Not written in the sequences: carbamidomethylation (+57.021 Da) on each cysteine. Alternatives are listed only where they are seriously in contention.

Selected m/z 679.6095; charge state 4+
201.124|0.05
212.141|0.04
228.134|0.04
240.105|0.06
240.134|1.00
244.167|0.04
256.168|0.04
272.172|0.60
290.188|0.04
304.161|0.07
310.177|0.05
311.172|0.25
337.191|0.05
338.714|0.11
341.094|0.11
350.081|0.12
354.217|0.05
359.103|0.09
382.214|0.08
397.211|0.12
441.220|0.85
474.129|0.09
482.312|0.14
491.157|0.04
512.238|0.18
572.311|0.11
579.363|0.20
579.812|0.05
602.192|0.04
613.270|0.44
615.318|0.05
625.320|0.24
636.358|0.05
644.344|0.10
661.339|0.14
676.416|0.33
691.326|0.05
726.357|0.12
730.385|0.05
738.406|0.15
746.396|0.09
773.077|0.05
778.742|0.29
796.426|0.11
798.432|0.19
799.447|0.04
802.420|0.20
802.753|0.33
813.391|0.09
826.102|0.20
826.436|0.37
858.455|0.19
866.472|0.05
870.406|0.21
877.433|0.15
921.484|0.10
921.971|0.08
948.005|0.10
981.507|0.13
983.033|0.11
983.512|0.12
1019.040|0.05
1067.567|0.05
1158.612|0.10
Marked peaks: 304.161 (y2 +ER); 441.220 (y3 +H); 613.270 (y5 +GD); 726.357 (y6 +I); 813.391 (y7 +S); 870.406 (y8 +G); 921.484 (y18^2); 746.396 (y22^3); 778.742 (y23^3 +P); 802.420 (y24^3 +A); 826.102 (y25^3 +A); 858.455 (y26^3 +P); 240.134 (b3 +AAP); 311.172 (b4 +A); 382.214 (b5 +A); 738.406 (b16^2); 1158.612 (y23-H2O^2); 212.141 (a3); 354.217 (a5); 201.124 (SI internal); 802.753 (y24^3 iso1); 826.436 (y25^3 iso1)
Interpretation: AAPAAPPAARPGPRPPAGELGSIGDHER
ID confidence: high, 90%
Modifications: none; Cleavages seen: 13 of 27; Species: Homo sapiens; Observed mass: 2714.409 Da; Residues the ladder does not order: P7-R10, P11-P16, A17-L20, G24-D25, E27-R28

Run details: The biological source of the sample is Homo sapiens. The sample: material: cell line; strain: OVSAHO. Proteolysis was carried out with trypsin. Dissociation method: HCD.